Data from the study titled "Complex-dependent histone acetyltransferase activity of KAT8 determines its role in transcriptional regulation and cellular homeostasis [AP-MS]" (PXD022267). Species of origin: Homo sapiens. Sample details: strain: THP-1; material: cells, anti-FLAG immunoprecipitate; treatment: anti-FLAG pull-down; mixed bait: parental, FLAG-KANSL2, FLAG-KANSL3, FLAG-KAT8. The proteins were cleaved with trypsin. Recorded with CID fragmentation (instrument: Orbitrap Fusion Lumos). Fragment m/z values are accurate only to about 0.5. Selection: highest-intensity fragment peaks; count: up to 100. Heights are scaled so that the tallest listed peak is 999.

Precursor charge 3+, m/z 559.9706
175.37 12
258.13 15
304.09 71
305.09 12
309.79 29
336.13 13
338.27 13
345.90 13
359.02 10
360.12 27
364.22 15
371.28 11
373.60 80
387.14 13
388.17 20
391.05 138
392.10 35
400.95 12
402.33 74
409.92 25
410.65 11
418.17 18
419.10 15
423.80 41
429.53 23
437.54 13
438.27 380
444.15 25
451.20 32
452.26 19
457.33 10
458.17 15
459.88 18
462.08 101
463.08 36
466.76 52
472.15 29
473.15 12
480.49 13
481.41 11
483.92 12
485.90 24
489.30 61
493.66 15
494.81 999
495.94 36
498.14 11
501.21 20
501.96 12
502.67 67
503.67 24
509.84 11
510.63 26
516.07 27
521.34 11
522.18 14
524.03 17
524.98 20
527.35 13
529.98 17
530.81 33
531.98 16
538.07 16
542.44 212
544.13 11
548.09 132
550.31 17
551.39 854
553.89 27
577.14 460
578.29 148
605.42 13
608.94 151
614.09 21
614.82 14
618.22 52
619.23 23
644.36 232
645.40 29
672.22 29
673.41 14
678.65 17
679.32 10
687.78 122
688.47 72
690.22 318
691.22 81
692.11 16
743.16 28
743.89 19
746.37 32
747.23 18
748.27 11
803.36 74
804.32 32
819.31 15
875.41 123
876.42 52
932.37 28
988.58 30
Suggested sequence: (tmtpro)-IAEQELLDASER
Probability correct: 99%
Mods: a TMTpro tag on the N-terminus
Theoretical neutral mass: 1676.8906 Da
Precursor mass error: -0.4 ppm
Backbone bonds with an ion: 9 of 11
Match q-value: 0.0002
Measured neutral mass: 1676.890 Da
Labelled peaks: y2 at 304.09, b4²⁺ at 373.60, y3 at 391.05, y3 iso1 at 392.10, y7²⁺ at 402.33, b5²⁺ at 438.27, y4-H2O at 444.15, y4 at 462.08, y4 iso1 at 463.08, y8²⁺ at 466.76, b2 at 489.30, b6²⁺ at 494.81, y9²⁺ at 530.81, b7-H2O²⁺ at 542.44, b7²⁺ at 551.39, y5 at 577.14, y5 iso1 at 578.29, b8²⁺ at 608.94, b3 at 618.22, b3 iso1 at 619.23, b9²⁺ at 644.36, y6-H2O at 672.22, y6-H2O iso1 at 673.41, b10²⁺ at 687.78, y6 at 690.22, y6 iso1 at 691.22, b4 at 746.37, b4 iso1 at 747.23, y7 at 803.36, y7 iso1 at 804.32, b5 at 875.41, b5 iso1 at 876.42, y8 at 932.37, b6 at 988.58